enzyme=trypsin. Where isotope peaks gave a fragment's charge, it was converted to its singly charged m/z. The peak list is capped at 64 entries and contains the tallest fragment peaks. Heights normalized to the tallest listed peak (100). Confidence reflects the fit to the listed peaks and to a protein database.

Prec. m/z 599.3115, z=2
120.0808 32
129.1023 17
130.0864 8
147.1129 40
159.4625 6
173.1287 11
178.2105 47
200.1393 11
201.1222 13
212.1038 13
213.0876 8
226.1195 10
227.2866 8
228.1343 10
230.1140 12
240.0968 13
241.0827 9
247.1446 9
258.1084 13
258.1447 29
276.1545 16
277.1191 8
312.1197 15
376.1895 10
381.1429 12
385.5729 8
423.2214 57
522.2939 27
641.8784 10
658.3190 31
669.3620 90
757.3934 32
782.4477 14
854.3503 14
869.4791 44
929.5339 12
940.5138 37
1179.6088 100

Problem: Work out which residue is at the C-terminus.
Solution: Lysine (K)

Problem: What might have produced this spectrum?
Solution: QEASIFVFEK (confidence 99%)

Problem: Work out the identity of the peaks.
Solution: y_1 147.1129, y_2 276.1545, y_3 423.2214, y_4 522.2939, y_5 669.3620, y_6 782.4477, y_7 869.4791, y_8 940.5138, b_2 258.1084, y_1-H2O 129.1023, y_1-NH3 130.0864, y_2-H2O 258.1447, b_2-H2O 240.0968, b_2-NH3 241.0827, b_3-NH3 312.1197, b_6-H2O 658.3190, b_7-H2O 757.3934, a_2 230.1140, int SI-CO 173.1287, int SI 201.1222, int FV 247.1446, int FE 277.1191, int VFE 376.1895, F immonium 120.0808

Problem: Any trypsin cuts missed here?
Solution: None present.